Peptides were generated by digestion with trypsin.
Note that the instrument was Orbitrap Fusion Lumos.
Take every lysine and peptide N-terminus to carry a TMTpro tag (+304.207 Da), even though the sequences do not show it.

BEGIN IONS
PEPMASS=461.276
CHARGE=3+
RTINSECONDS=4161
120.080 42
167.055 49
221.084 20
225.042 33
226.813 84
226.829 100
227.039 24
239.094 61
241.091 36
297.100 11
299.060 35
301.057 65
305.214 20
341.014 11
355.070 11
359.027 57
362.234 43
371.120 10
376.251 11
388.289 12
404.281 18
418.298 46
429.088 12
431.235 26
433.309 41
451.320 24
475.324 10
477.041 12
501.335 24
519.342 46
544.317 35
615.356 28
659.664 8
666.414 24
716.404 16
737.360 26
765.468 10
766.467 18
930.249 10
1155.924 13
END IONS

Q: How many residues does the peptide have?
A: Residues: 9.

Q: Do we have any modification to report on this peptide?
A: No.

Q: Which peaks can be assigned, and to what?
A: 120.080: imm. F; 305.214: intact tag; 418.298: b1; 431.235: y3; 501.335: b2-H2O; 519.342: b2; 544.317: y4; 615.356: y5; 666.414: b3; 716.404: y6

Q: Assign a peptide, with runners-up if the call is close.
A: {"LTFTALQQR": "secure"}

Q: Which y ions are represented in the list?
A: y3, y4, y5 and y6.

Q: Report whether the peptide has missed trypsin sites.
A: There are none.